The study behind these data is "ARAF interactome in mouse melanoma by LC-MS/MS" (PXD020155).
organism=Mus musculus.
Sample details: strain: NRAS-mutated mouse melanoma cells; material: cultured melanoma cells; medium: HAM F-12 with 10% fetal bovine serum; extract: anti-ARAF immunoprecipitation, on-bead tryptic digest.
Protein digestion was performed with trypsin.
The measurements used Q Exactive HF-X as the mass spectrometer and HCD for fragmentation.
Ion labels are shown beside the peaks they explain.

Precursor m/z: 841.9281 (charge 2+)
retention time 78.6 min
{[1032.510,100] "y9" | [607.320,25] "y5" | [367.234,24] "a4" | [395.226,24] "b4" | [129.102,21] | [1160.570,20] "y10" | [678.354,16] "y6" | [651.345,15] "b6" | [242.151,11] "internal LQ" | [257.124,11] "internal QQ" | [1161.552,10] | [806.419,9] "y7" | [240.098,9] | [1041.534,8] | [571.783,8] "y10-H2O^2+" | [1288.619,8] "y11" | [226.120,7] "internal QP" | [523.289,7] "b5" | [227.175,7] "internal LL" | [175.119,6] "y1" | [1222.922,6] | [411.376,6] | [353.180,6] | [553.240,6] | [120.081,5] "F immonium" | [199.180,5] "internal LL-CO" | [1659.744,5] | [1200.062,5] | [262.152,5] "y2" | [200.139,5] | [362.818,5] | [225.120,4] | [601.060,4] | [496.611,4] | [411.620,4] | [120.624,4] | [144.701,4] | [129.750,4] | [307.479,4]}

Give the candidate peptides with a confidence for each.
(pyro)-QGLLQQPEQAPFTSR - near certain